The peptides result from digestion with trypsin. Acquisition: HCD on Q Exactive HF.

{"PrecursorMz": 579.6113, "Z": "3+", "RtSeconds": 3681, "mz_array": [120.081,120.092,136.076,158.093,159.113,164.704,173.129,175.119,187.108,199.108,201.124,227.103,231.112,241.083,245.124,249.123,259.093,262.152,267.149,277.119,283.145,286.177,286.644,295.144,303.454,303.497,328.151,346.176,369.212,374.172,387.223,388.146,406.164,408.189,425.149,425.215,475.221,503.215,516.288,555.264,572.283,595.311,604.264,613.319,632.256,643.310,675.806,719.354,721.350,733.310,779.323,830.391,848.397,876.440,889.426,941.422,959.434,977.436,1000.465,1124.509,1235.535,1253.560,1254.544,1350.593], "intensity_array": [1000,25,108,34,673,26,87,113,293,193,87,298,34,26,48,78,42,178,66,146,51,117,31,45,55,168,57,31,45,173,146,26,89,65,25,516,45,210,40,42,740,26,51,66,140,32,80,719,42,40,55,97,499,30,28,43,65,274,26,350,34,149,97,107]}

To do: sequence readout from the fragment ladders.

The precursor sits at m/z 579.6113 with charge 3+, so the neutral mass is 1735.812 Da.

y series, C-terminal end first, starting from the mass of water plus a proton (19.018):
y1 175.119: +156.101 = R
y2 262.152: +87.033 = S
y3 425.215: +163.063 = Y
y4 572.283: +147.068 = F
y5 719.354: +147.071 = F
y6 848.397: +129.043 = E
y7 977.436: +129.039 = E
y8 1124.509: +147.073 = F
y9 1253.560: +129.051 = E
y10 1350.593: +97.033 = P
Taking the last y ion from MH+ leaves 386.23 = an open gap

Reading from the N-terminal end, the b series starts at a proton (1.007):
b2 187.108: +186.101 = possibly S + V
b3 286.177: +99.069 = V
b4 387.223: +101.046 = T
b6 613.319: +226.096 = possibly E + P
b8 889.426: +276.107 = possibly E + F

From these steps alone: [186.101 Da]VTPEFEEFFYSR.

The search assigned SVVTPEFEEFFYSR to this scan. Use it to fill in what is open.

186.101 Da is SV, whose residues add up to 186.100.
Its calculated mass is 1735.809 Da, and the precursor gives 1735.812.

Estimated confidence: almost certain
Ion assignments:
immonium F 120.081
y4 572.283
y5 719.354
a2 159.113
y3 425.215
y6 848.397
y8 1124.509
internal PE 227.103
b2 187.108
y7 977.436
internal PEFE 503.215
internal TP 199.108
y2 262.152
internal PEF 374.172
y9 1253.560
internal EF 277.119
b4 387.223
internal PEFEE 632.256
b3 286.177
y1 175.119
immonium Y 136.076
y10 1350.593
y6-H2O 830.391
internal EFE 406.164
internal VT 201.124
internal VT-CO 173.129
y10 2+ 675.806
internal EF-CO 249.123
b6 613.319
internal FF-CO 267.149
y3-NH3 408.189
y7-H2O 959.434
internal TPE 328.151
internal PEFEEF 779.323
y2-NH3 245.124
b4-H2O 369.212
internal TPEF 475.221
internal FF 295.144
y4-NH3 555.264
internal EE 259.093
y9-H2O 1235.535
y1-NH3 158.093
y4 2+ 286.644
b8 889.426
internal EE-H2O 241.083
b9-H2O 1000.465
b6-H2O 595.311